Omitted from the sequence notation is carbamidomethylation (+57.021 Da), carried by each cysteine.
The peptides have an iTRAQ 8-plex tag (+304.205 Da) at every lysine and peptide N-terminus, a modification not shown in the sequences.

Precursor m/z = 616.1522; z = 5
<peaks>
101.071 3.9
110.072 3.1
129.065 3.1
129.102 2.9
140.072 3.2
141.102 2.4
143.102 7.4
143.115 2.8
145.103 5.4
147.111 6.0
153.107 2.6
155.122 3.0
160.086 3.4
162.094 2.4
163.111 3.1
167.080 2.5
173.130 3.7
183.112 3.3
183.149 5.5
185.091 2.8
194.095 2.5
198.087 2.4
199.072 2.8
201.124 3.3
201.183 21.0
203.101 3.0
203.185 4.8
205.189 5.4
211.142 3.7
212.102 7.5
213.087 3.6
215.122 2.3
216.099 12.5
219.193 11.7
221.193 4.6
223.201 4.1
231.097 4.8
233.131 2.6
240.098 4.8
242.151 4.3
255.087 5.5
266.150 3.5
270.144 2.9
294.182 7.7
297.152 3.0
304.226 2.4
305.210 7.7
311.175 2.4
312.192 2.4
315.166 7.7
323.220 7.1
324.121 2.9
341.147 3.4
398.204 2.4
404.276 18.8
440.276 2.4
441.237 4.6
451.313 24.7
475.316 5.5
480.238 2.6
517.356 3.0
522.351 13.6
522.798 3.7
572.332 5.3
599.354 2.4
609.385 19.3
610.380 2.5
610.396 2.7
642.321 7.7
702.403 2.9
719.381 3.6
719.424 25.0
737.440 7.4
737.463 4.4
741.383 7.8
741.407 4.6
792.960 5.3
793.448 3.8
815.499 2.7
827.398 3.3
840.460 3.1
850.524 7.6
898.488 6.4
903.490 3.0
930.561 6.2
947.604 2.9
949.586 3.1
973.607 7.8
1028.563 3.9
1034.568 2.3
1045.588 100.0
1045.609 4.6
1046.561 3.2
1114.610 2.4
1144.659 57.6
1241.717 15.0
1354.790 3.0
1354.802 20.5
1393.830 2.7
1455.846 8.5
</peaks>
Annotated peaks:
- y1 +K, 451.313
- y2 +A, 522.351
- y3 +S, 609.385
- y4 +Q, 737.440
- y5 +L, 850.524
- y6 +V, 949.586
- b1 +V, 404.276
- b2 +A, 475.316
- b6, 930.561
- b7 +D, 1045.588
- b8 +V, 1144.659
- b9 +P, 1241.717
- b10 +L, 1354.802
- b11 +T, 1455.846
- y4-H2O, 719.424
- b7-NH3, 1028.563
- b14-H2O 2+, 898.488
- internal TV-H2O, 183.112
- internal PL-CO, 183.149
- internal SQ-H2O, 198.087
- internal TV, 201.124
- internal TE-CO, 203.101
- internal PL, 211.142
- internal TE-H2O, 213.087
- internal SQ, 216.099
- internal TE, 231.097
- internal PLT-H2O, 294.182
- internal VSQ-H2O, 297.152
- internal PLT, 312.192
- internal VSQ, 315.166
- immonium Q, 101.071
- whole tag, 305.210
Candidate peptides:
#1 VALRGEDVPLTEQTVSQVLQSAK (0.99)
Modified residues: only the fixed ones | Calculated monoisotopic mass: 3075.7389 Da | Share of listed intensity explained: 60% | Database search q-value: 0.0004 | Protein: Coatomer subunit zeta-1 (Copz1, P61924) | Taxon: Mus musculus | Observed mass: 3075.725 Da

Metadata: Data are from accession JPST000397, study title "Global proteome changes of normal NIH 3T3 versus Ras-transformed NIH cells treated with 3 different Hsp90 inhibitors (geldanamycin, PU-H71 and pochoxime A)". organism=Mus musculus. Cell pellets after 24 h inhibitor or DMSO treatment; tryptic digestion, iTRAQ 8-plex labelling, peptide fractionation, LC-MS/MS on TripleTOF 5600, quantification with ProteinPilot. Recorded for this sample: material: cultured fibroblast cells; time: 24 h treatment; medium: DMEM with 10% fetal bovine serum; mixed in run: normal NIH-3T3 and Ras-transformed NIH-3T3 cells treated with vehicle (DMSO), geldanamycin, PU-H71 or pochoxime A. Digestion: trypsin. These spectra were measured on TripleTOF 5600.